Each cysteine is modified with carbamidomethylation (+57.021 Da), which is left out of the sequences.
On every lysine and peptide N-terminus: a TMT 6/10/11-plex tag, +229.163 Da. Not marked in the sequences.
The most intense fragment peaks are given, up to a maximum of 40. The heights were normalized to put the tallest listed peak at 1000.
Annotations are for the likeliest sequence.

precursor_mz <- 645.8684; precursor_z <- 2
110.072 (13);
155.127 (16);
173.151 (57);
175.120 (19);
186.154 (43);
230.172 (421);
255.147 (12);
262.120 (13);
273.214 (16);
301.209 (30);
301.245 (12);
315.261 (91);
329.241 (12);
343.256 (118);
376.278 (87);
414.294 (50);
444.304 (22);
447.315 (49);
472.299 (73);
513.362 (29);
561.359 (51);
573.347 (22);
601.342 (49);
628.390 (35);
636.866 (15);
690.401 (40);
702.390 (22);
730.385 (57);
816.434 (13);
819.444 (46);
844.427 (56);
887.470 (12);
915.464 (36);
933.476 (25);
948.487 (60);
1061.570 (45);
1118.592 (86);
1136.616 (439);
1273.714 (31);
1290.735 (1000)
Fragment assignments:
376.28	y(1)
447.32	y(2)
561.36	y(3)
690.40	y(4)
819.44	y(5)
948.49	y(6)
343.26	b(1)
472.30	b(2)
601.34	b(3)
730.39	b(4)
844.43	b(5)
915.46	b(6)
315.26	a(1)
444.30	a(2)
573.35	a(3)
702.39	a(4)
816.43	a(5)
887.47	a(6)
636.87	precursor-H2O++
1290.74	precursor
230.17	cleaved tag
ID: LEEENAK
Certainty: secure, 99%
Close rivals: none in contention
Mods: only the fixed ones; Monoisotopic mass: 1289.7233 Da; Error: -0.8 ppm; Intensity explained: 70%; Bond coverage: 6 of 6

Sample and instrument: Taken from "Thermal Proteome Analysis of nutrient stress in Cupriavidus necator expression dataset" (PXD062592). Biological source: Cupriavidus necator H16. The study examines how Cupriavidus necator H16 responds to nitrogen limitation, which induces PHA bioplastic production. Cells were grown 48 h in minimal gluconate medium with full or limited ammonium. They were compared by expression proteomics and by TMT-labelled thermal proteome profiling of intact cells across a heat gradient. Experimental condition: strain: H16; material: cells. Enzymatic digestion was performed using trypsin. Acquisition was done on Q Exactive. Charge deconvolution was applied to those fragments whose charge was readable.